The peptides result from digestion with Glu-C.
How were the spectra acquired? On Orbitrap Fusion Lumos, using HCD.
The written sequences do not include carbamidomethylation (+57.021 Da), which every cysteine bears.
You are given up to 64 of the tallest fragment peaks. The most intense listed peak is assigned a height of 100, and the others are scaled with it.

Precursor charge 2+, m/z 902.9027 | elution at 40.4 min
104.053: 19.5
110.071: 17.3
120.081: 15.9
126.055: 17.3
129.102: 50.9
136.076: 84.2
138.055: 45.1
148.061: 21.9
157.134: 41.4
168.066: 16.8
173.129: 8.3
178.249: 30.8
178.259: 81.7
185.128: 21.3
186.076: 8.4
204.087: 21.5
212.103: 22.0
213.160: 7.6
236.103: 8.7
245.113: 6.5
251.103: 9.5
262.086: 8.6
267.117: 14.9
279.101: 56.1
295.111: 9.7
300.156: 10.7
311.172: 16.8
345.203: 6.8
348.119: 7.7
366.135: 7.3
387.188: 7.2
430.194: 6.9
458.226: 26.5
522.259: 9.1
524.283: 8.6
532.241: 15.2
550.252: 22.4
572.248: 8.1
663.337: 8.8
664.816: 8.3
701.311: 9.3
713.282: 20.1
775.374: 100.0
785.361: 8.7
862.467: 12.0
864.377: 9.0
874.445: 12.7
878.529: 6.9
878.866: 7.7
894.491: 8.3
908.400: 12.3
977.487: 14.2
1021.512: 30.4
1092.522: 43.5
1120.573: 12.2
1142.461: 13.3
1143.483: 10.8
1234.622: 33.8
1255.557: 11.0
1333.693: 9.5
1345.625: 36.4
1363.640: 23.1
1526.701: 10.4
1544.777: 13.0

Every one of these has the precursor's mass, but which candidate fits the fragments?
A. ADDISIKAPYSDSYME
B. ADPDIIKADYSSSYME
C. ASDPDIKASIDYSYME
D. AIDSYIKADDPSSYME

Option D. Per candidate, the matched b and y ions number 4 for A, 4 for B, 4 for C and 15 for D.

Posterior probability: 0.99
Marked peaks: y1+ = 148.061 | y2+ = 279.101 | y6+ = 713.282 | y10+ = 1142.461 | y11+ = 1255.557 | b2+ = 185.128 | b3+ = 300.156 | b4+ = 387.188 | b5+ = 550.252 | b6+ = 663.337 | b8+ = 862.467 | b9+ = 977.487 | b10+ = 1092.522 | b13+ = 1363.640 | b14+ = 1526.701 | b5-H2O+ = 532.241 | b13-H2O+ = 1345.625 | a2+ = 157.134 | a5+ = 522.259 | internal-KADD = 430.194 | M immonium = 104.053 | Y immonium = 136.076